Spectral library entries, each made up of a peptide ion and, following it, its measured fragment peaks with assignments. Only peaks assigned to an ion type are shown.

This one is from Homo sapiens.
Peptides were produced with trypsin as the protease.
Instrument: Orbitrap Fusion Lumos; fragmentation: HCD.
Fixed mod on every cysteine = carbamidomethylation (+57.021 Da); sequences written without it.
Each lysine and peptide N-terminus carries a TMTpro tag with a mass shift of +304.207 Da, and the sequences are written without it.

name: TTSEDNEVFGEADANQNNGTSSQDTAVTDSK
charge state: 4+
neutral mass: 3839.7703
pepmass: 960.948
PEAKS
120.080: 0.08 <imm. F>, 305.214: 0.10 <intact tag>, 334.138: 0.08 <internal-FGE>
451.319: 0.44 <y1>, 507.309: 0.08 <b2>, 538.351: 0.47 <y2>
594.340: 0.09 <b3>, 653.378: 0.42 <y3>, 723.383: 0.19 <b4>
736.415: 0.09 <y4-H2O>, 754.425: 1.00 <y4>, 838.409: 0.32 <b5>
853.493: 0.40 <y5>, 924.532: 0.17 <y6>, 952.452: 0.20 <b6>
1025.577: 0.11 <y7>, 1053.499: 0.07 <a7>, 1081.495: 0.77 <b7>
1140.605: 0.08 <y8>, 1180.562: 0.78 <b8>, 1327.631: 0.27 <b9>
1513.693: 0.10 <b11>, 1584.733: 0.07 <b12>, 1699.759: 0.08 <b13>
END
How sure: almost certain, 99%

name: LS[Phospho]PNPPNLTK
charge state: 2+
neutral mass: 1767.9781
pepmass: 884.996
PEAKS
305.214: 0.07 <intact tag>, 390.303: 0.04 <a1>, 418.298: 0.12 <b1>
451.320: 0.14 <y1>, 487.319: 0.31 <b2-H3PO4>, 552.367: 0.08 <y2>
665.451: 0.04 <y3>, 698.414: 0.28 <b4-H3PO4>, 779.494: 0.05 <y4>
795.467: 0.03 <b5-H3PO4>, 796.391: 0.12 <b4>, 836.006: 1.00 <parent-H3PO4²⁺>
876.545: 0.12 <y5>, 955.587: 0.04 <y6-H2O>, 973.598: 0.81 <y6>
1006.563: 0.03 <b7-H3PO4>, 1070.617: 0.02 <y7-NH3>, 1087.641: 0.04 <y7>
1119.645: 0.04 <b8-H3PO4>, 1184.692: 0.19 <y8>, 1220.691: 0.03 <b9-H3PO4>
1253.713: 0.03 <y9-H3PO4>
END
How sure: almost certain, 99%

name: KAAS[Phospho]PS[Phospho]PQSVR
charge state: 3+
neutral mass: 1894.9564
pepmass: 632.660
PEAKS
175.119: 0.25 <y1>, 274.187: 0.09 <y2>, 305.214: 0.08 <intact tag>
361.219: 0.09 <y3>, 369.262: 0.13 <b1²⁺>, 404.780: 0.07 <b2²⁺>
440.299: 0.14 <b3²⁺>, 474.810: 1.00 <b4-H3PO4²⁺>, 586.330: 0.86 <y5>
600.000: 0.58 <parent-H3PO4³⁺>, 752.403: 0.79 <y7-H3PO4>, 850.379: 0.08 <y7>
END
How sure: almost certain, 98%

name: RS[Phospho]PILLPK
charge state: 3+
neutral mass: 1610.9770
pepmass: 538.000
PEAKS
183.149: 0.07 <internal-PI-CO>, 211.144: 0.07 <internal-PI>, 231.161: 0.05 <b1²⁺>
265.672: 0.28 <b2-H3PO4²⁺>, 274.690: 0.15 <y2²⁺>, 305.214: 0.04 <intact tag>
314.660: 0.37 <b2²⁺>, 324.228: 0.09 <internal-PIL>, 419.729: 0.24 <b4²⁺>
427.282: 0.06 <b5-H3PO4²⁺>, 451.320: 0.21 <y1>, 476.271: 0.41 <b5²⁺>
483.824: 0.06 <b6-H3PO4²⁺>, 505.340: 0.40 <parent-H3PO4³⁺>, 530.337: 0.25 <b2-H3PO4>
532.813: 0.22 <b6²⁺>, 548.372: 1.00 <y2>, 661.456: 0.22 <y3>
774.540: 0.11 <y4>, 853.557: 0.03 <b5-H3PO4>, 951.533: 0.05 <b5>
966.641: 0.06 <b6-H3PO4>, 984.671: 0.14 <y6>, 1064.616: 0.06 <b6>
END
How sure: almost certain, 99%